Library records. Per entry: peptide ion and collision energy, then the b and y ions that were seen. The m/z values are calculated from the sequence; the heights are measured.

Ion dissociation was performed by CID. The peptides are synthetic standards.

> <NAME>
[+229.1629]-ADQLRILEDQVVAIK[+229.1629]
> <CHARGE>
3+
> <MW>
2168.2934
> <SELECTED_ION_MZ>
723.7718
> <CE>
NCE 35
301.21 Th, 2.0 = b1
376.28 Th, 21.0 = y1
407.24 Th, 6.0 = b5^2+
416.23 Th, 20.0 = b2
463.78 Th, 2.0 = b6^2+
489.36 Th, 19.0 = y2
520.33 Th, 4.0 = b7^2+
544.29 Th, 4.0 = b3
560.40 Th, 31.0 = y3
584.85 Th, 12.0 = b8^2+
642.36 Th, 100.0 = b9^2+
657.38 Th, 4.0 = b4
659.47 Th, 32.0 = y4
706.39 Th, 16.0 = b10^2+
755.92 Th, 46.0 = b11^2+
756.97 Th, 10.0 = y11^2+
758.53 Th, 8.0 = y5
805.46 Th, 22.0 = b12^2+
813.48 Th, 3.0 = b5
840.98 Th, 20.0 = b13^2+
877.54 Th, 32.0 = y13^2+
886.59 Th, 43.0 = y6
897.52 Th, 11.0 = b14^2+
926.56 Th, 2.0 = b6
935.05 Th, 6.0 = y14^2+
1001.62 Th, 6.0 = y7
1039.65 Th, 1.0 = b7
1130.66 Th, 2.0 = y8
1168.69 Th, 1.0 = b8
1283.72 Th, 3.0 = b9
1411.77 Th, 1.0 = b10
1510.84 Th, 1.0 = b11
1609.91 Th, 1.0 = b12

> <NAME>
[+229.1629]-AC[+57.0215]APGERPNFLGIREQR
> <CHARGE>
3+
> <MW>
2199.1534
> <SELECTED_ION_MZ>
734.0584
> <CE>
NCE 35
301.21 Th, 9.1 = b1
303.18 Th, 27.3 = y2
461.24 Th, 9.1 = b2
486.25 Th, 36.4 = b7^2+
532.28 Th, 18.2 = b3
591.80 Th, 9.1 = b9^2+
615.34 Th, 18.2 = y10^2+
665.33 Th, 9.1 = b10^2+
686.35 Th, 9.1 = b5
693.39 Th, 36.4 = y11^2+
701.41 Th, 27.3 = y5
721.87 Th, 72.7 = b11^2+
806.93 Th, 18.2 = b13^2+
815.39 Th, 36.4 = b6
834.95 Th, 27.3 = y14^2+
870.47 Th, 18.2 = y15^2+
884.98 Th, 45.5 = b14^2+
949.50 Th, 100.0 = b15^2+
950.48 Th, 54.5 = y16^2+
971.49 Th, 9.1 = b7
1013.53 Th, 72.7 = b16^2+
1229.67 Th, 9.1 = y10

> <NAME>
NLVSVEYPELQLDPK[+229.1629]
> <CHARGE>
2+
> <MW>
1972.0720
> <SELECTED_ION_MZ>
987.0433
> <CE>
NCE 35
327.20 Th, 3.0 = b3
376.28 Th, 17.0 = y1
414.23 Th, 1.0 = b4
473.33 Th, 56.0 = y2
513.30 Th, 1.0 = b5
584.84 Th, 3.0 = y8^2+
588.36 Th, 12.0 = y3
642.35 Th, 6.0 = b6
666.37 Th, 4.0 = y9^2+
701.44 Th, 10.0 = y4
780.43 Th, 2.0 = y11^2+
805.41 Th, 10.0 = b7
823.95 Th, 5.0 = y12^2+
829.50 Th, 15.0 = y5
873.48 Th, 4.0 = y13^2+
902.46 Th, 2.0 = b8
930.02 Th, 3.0 = y14^2+
942.58 Th, 11.0 = y6
1031.50 Th, 1.0 = b9
1071.62 Th, 3.0 = y7
1144.59 Th, 6.0 = b10
1168.68 Th, 100.0 = y8
1272.65 Th, 6.0 = b11
1331.74 Th, 34.0 = y9
1385.73 Th, 7.0 = b12
1460.78 Th, 15.0 = y10
1500.76 Th, 20.0 = b13
1559.85 Th, 3.0 = y11
1597.81 Th, 1.0 = b14
1646.88 Th, 5.0 = y12

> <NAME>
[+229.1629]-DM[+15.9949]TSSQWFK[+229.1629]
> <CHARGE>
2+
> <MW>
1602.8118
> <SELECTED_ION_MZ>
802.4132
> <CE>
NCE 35
345.20 Th, 66.7 = b1
376.28 Th, 83.3 = y1
523.34 Th, 100.0 = y2
709.42 Th, 83.3 = y3
837.48 Th, 33.3 = y4
895.40 Th, 33.3 = b6
924.51 Th, 50.0 = y5
1011.55 Th, 66.7 = y6
1081.48 Th, 33.3 = b7
1112.59 Th, 50.0 = y7
1228.55 Th, 33.3 = b8
1259.63 Th, 33.3 = y8

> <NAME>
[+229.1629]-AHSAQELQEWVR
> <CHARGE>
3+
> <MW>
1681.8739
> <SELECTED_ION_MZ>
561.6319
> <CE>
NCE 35
175.12 Th, 10.0 = y1
219.64 Th, 4.0 = b2^2+
263.15 Th, 9.0 = b3^2+
274.19 Th, 8.0 = y2
295.16 Th, 1.0 = y4^2+
298.67 Th, 11.0 = b4^2+
301.21 Th, 6.0 = b1
359.19 Th, 4.0 = y5^2+
362.70 Th, 34.0 = b5^2+
415.73 Th, 6.0 = y6^2+
427.22 Th, 100.0 = b6^2+
438.27 Th, 17.0 = b2
460.27 Th, 30.0 = y3
480.25 Th, 7.0 = y7^2+
483.76 Th, 55.0 = b7^2+
525.30 Th, 23.0 = b3
544.28 Th, 30.0 = y8^2+
547.79 Th, 67.0 = b8^2+
579.80 Th, 3.0 = y9^2+
589.31 Th, 33.0 = y4
596.34 Th, 35.0 = b4
612.31 Th, 29.0 = b9^2+
623.31 Th, 5.0 = y10^2+
691.84 Th, 13.0 = y11^2+
705.35 Th, 21.0 = b10^2+
717.37 Th, 54.0 = y5
724.39 Th, 8.0 = b5
754.89 Th, 17.0 = b11^2+
830.45 Th, 26.0 = y6
853.44 Th, 7.0 = b6
959.49 Th, 18.0 = y7
966.52 Th, 13.0 = b7
1087.55 Th, 9.0 = y8

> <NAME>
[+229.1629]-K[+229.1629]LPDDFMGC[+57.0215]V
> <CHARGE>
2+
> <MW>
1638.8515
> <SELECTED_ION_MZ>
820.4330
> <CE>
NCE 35
278.12 Th, 2.0 = y2
335.14 Th, 2.0 = y3
466.18 Th, 2.0 = y4
514.31 Th, 100.0 = b5^2+
587.43 Th, 35.0 = b1
613.25 Th, 5.0 = y5
653.37 Th, 49.0 = b7^2+
681.88 Th, 24.0 = b8^2+
700.51 Th, 19.0 = b2
728.27 Th, 3.0 = y6
761.89 Th, 66.0 = b9^2+
797.56 Th, 3.0 = b3
912.59 Th, 12.0 = b4
940.35 Th, 11.0 = y8
1027.62 Th, 17.0 = b5
1053.44 Th, 6.0 = y9
1174.69 Th, 6.0 = b6
1305.73 Th, 5.0 = b7
1362.75 Th, 6.0 = b8

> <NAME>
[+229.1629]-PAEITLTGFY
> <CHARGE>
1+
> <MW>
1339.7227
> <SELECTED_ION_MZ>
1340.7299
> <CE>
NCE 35
398.26 Th, 4.0 = b2
527.30 Th, 27.0 = b3
640.39 Th, 28.0 = b4
741.43 Th, 35.0 = b5
854.52 Th, 42.0 = b6
943.48 Th, 2.0 = y8
955.57 Th, 54.0 = b7
1012.59 Th, 32.0 = b8
1014.51 Th, 1.0 = y9
1159.66 Th, 100.0 = b9

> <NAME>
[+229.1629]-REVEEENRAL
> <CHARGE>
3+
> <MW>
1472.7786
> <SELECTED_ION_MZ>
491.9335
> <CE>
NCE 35
193.64 Th, 13.7 = b1^2+
203.14 Th, 5.5 = y2
237.15 Th, 4.1 = y4^2+
258.16 Th, 30.1 = b2^2+
307.69 Th, 15.1 = b3^2+
359.24 Th, 23.3 = y3
372.22 Th, 78.1 = b4^2+
386.27 Th, 4.1 = b1
430.71 Th, 87.7 = y7^2+
436.74 Th, 100.0 = b5^2+
473.28 Th, 71.2 = y4
480.24 Th, 5.5 = y8^2+
501.26 Th, 79.5 = b6^2+
515.31 Th, 1.4 = b2
544.76 Th, 4.1 = y9^2+
558.28 Th, 27.4 = b7^2+
602.33 Th, 54.8 = y5
614.38 Th, 16.4 = b3
636.33 Th, 2.7 = b8^2+
731.37 Th, 52.0 = y6
743.42 Th, 2.7 = b4
860.41 Th, 12.3 = y7
872.47 Th, 2.7 = b5
959.48 Th, 11.0 = y8
1088.52 Th, 2.7 = y9
1115.55 Th, 1.4 = b7